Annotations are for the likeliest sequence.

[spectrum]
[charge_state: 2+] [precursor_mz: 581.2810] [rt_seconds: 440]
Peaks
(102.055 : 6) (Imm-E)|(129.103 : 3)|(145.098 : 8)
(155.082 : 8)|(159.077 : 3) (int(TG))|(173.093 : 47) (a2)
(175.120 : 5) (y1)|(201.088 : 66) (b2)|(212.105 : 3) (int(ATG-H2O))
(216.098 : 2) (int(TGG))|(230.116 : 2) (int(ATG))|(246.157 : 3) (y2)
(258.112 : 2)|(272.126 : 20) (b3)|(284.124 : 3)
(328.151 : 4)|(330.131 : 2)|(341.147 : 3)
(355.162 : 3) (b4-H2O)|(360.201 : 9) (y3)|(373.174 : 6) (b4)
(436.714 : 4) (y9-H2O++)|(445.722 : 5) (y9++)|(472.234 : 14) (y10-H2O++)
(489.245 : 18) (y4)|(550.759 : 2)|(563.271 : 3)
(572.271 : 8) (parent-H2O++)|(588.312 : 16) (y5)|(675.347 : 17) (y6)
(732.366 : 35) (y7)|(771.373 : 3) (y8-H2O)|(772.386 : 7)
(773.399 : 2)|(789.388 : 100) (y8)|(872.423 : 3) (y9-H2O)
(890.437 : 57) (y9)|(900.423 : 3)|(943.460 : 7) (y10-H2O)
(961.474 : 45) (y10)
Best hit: AEATGGSVENAR
Reliability: firm, 99%
Mods: none
Chemical formula: C45H76N16O20
Calculated mass: 1160.5422 Da
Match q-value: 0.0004
Measured neutral mass: 1160.547 Da
Peptide ends: one end was not made by the enzyme
Residues the ladder does not order: A1-E2

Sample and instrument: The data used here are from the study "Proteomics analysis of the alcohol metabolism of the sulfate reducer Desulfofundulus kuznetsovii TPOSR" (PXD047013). Sample organism: Desulfofundulus sp. TPOSR. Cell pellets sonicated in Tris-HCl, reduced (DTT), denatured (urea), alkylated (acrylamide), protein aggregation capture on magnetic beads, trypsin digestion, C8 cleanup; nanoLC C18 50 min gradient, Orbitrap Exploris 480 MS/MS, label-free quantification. Experimental condition: strain: TPOSR (DSM 110707); genome: GCF_011393055.1; material: cells; time: mid-exponential phase. Digestion enzyme: trypsin. MS/MS on Orbitrap Exploris 480, fragmentation by HCD.